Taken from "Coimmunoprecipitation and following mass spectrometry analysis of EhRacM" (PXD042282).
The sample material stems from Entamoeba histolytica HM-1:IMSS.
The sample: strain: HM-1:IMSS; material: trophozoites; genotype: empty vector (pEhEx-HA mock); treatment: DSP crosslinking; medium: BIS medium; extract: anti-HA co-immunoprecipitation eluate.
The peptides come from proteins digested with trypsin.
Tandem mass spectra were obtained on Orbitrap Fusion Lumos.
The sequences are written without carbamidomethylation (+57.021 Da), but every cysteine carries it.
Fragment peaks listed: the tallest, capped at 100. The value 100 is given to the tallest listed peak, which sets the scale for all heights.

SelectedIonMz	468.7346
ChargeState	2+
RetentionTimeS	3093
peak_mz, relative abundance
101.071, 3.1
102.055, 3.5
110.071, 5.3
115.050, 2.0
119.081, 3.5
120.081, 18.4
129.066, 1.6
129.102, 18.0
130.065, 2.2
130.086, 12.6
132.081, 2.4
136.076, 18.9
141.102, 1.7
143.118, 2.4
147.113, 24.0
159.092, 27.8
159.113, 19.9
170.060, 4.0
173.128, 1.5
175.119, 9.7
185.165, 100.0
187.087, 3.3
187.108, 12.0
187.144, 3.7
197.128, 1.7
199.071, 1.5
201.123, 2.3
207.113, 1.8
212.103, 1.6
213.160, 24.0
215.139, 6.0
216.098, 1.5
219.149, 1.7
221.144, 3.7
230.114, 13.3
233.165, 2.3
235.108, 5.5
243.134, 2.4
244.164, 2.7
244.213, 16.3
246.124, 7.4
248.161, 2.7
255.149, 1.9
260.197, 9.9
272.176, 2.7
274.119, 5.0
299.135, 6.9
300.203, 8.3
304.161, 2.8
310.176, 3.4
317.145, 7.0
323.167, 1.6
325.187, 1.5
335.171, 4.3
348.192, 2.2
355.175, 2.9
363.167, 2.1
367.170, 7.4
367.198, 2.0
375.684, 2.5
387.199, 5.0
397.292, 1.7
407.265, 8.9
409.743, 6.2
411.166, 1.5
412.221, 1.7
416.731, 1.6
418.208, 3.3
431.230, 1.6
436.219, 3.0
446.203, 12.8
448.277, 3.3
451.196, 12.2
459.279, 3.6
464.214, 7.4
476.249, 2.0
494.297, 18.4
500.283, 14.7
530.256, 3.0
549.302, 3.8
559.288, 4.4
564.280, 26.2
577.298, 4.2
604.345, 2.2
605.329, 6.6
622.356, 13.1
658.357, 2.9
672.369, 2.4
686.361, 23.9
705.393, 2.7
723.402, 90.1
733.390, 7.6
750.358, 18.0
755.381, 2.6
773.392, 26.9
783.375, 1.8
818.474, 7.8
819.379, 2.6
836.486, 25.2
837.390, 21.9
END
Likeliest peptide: VSWLM(ox)ER (secure, 99%)
Molecular formula: C41H65N11O12S; Monoisotopic mass: 935.4535 Da; Share of listed intensity explained: 27%; Backbone bonds with an ion: 6 of 6; Protein: Pep3/Vps18 beta-propeller domain-containing protein (EHI_040650, C4M5P4); Residues: 817-823; Organism: Entamoeba histolytica
Peaks accounted for: 159.092 -> immonium W | 773.392 -> y6-CH4SO+ | 564.280 -> y4+ | 686.361 -> y5-CH4SO+ | 837.390 -> y6+ | 159.113 -> a2+ | 750.358 -> y5+ | 500.283 -> y4-CH4SO+ | 451.196 -> y3+ | 187.108 -> b2+ | 175.119 -> y1+ | 367.170 -> y5-NH3++ | 387.199 -> y3-CH4SO+ | 102.055 -> immonium E | 355.175 -> b3-H2O+ | 304.161 -> y2+ | 819.379 -> y6-H2O+ | 375.684 -> y5++
Looks chimeric with: VLTQSFIK/2 at m/z 468.28, with 147.113 -> y1+ | 213.160 -> b2+ | 260.197 -> y2+ | 407.265 -> y3+ | 494.297 -> y4+ | 622.356 -> y5+ | 723.402 -> y6+ | 836.486 -> y7+